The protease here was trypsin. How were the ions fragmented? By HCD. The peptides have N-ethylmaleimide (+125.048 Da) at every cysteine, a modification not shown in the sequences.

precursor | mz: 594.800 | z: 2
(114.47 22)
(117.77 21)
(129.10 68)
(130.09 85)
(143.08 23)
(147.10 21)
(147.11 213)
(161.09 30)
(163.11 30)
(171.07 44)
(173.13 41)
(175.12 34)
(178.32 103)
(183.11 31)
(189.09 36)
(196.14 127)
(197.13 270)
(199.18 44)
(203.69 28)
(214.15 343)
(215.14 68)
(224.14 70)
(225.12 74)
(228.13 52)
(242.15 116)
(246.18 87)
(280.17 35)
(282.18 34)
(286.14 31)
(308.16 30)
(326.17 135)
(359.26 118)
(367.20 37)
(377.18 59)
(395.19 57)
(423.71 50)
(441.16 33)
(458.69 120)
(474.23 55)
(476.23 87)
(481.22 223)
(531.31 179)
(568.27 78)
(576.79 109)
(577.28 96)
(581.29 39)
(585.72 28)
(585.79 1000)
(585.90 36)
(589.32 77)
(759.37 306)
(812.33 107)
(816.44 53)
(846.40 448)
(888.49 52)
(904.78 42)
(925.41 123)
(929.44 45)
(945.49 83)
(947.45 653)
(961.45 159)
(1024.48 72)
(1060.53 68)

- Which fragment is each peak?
  147.11: y1 +K, 246.18: y2 +V, 359.26: y3 +L, 531.31: y5 +GD, 759.37: y6 +C, 846.40: y7 +S, 423.71: y7^2, 947.45: y8 +T, 474.23: y8^2, 1060.53: y9 +L, 242.15: b2 +QL, 129.10: y1-H2O, 130.09: y1-NH3, 929.44: y8-H2O, 224.14: b2-H2O, 225.12: b2-NH3, 326.17: b3-NH3, 812.33: b7-H2O, 925.41: b8-H2O, 1024.48: b9-H2O, 214.15: a2, 585.79: precursor-H2O^2, 161.09: int(TS-CO), 189.09: int(TS), 197.13: int(LT-H2O), 215.14: int(LT), 286.14: int(GDL)

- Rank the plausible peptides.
  QLTSCGDLVK
Estimated probability: 0.99

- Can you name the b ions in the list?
  b2.